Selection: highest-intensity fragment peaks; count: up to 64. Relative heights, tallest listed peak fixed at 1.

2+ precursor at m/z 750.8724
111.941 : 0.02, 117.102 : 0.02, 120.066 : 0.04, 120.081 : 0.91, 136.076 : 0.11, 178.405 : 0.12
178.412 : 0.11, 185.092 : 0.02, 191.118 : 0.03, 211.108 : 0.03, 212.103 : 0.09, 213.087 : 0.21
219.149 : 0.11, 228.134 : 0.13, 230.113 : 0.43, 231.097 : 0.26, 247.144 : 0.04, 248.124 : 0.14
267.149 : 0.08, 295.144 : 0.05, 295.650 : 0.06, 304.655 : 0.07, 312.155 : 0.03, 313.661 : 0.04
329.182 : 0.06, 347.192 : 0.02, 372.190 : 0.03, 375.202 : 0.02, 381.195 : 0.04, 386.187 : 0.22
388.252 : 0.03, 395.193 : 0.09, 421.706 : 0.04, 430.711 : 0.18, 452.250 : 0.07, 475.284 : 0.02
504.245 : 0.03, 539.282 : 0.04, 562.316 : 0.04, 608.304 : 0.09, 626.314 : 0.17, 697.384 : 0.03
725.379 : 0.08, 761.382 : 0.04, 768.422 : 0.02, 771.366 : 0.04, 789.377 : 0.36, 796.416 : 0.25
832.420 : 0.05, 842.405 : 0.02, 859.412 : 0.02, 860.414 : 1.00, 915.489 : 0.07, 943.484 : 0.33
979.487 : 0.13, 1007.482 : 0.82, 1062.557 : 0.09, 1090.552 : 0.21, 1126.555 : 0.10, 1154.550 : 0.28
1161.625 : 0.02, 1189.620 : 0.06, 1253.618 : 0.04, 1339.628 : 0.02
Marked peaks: 120.066 = y1, 248.124 = y2, 347.192 = y3, 452.250 = b1, 539.282 = b2, 626.314 = b3, 789.377 = b4, 860.414 = b5, 1007.482 = b6, 1154.550 = b7, 1253.618 = b8, 230.113 = y2-H2O, 231.097 = y2-NH3, 329.182 = y3-H2O, 475.284 = b2-CH4SO, 562.316 = b3-CH4SO, 608.304 = b3-H2O, 725.379 = b4-CH4SO, 771.366 = b4-H2O, 796.416 = b5-CH4SO, 842.405 = b5-H2O, 943.484 = b6-CH4SO, 1090.552 = b7-CH4SO, 1189.620 = b8-CH4SO, 761.382 = a4, 832.420 = a5, 979.487 = a6, 1126.555 = a7, 219.149 = int FV-CO, 228.134 = int VQ, 247.144 = int FV, 267.149 = int FF-CO, 295.144 = int FF, 375.202 = int FVQ, 120.081 = Imm-F, 136.076 = Imm-Y
Interpretation: [TMTpro]-M[Oxidation]SSYAFFVQT
ID confidence: 99%
Modifications: a TMTpro tag on the N-terminus and oxidation on M1 | Elemental formula: C63[13C]7H102N12[15N]2O20S | Calculated monoisotopic mass: 1499.7291 Da | Mass error: +0.8 ppm | Matched intensity: 79% | Backbone bonds with an ion: 9 of 9 | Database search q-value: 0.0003 | Measured neutral mass: 1499.730 Da | Peptide ends: one end was not made by the enzyme

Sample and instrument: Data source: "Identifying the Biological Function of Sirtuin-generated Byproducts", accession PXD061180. Sample source (organism): Homo sapiens. The sample: strain: HCT116; material: cell lysate; extract: soluble fraction after 48-58 °C heat gradient; multiplexed treatments: water control, O-acetyl-ADP-ribose, ADP-ribose, nicotinamide, NAD, AMP (1 mM each). The digesting enzyme was trypsin. Instrument used: Orbitrap Fusion Lumos. Fragmentation used: HCD.